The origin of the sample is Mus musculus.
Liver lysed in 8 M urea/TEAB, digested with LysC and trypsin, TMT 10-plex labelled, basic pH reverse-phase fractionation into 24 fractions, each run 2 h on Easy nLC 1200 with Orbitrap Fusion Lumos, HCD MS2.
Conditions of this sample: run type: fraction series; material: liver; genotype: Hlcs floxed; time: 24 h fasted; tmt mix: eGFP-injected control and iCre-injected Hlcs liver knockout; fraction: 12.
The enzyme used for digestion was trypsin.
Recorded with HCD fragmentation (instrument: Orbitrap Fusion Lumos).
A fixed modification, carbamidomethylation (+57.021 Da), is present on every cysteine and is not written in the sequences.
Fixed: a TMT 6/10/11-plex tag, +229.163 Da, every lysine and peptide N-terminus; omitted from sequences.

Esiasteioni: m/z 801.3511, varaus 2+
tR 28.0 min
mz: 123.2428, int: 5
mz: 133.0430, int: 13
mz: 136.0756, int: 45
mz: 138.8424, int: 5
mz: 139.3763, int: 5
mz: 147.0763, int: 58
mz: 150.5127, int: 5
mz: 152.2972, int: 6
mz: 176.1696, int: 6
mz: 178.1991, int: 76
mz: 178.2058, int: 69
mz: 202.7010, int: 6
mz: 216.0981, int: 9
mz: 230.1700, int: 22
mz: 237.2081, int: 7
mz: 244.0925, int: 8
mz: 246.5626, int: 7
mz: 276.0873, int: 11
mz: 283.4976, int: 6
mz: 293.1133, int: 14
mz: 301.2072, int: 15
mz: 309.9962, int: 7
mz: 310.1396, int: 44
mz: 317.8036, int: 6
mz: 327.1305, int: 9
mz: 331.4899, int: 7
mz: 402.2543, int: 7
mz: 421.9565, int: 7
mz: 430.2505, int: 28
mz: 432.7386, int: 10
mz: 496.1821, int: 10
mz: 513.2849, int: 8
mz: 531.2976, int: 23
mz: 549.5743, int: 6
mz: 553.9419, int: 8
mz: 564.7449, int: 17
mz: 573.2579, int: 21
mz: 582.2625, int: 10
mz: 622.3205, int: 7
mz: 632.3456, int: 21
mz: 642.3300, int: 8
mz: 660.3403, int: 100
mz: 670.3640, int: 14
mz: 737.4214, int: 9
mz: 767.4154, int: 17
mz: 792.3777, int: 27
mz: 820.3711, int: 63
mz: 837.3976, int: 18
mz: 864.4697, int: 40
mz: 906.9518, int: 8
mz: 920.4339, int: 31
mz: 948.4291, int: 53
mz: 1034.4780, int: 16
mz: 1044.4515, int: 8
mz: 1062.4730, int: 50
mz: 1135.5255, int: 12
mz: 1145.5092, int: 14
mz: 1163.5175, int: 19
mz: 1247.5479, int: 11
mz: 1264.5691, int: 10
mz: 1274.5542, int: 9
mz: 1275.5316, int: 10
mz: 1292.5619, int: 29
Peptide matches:
1. AETECQNTEYQ (secure, 99%)
Modifications: only the fixed ones
Elemental formula: C62[13C]4H101N16[15N]O27S
Theoretical neutral mass: 1600.6878 Da
Explained intensity: 62%
Bond coverage: 10 of 10
Protein: Keratin, type I cytoskeletal 10 (KRT10, P13645)
Measured neutral mass: 1600.688 Da
Specificity: one end was not made by the enzyme
Order taken from the database: none
Peak labels: 133.0430 C(cam) immonium, 136.0756 Y immonium, 147.0763 y1+, 216.0981 NT internal, 230.1700 whole tag, 293.1133 y2-NH3+, 301.2072 b1+, 310.1396 y2+, 402.2543 a2+, 430.2505 b2+, 513.2849 b3-H2O+, 531.2976 b3+, 632.3456 a4+, 642.3300 b4-H2O+, 660.3403 b4+, 792.3777 a5+, 820.3711 b5+, 920.4339 a6+, 948.4291 b6+, 1034.4780 a7+, 1062.4730 b7+, 1135.5255 a8+, 1145.5092 b8-H2O+, 1163.5175 b8+, 1264.5691 a9+, 1274.5542 b9-H2O+, 1275.5316 b9-NH3+, 1292.5619 b9+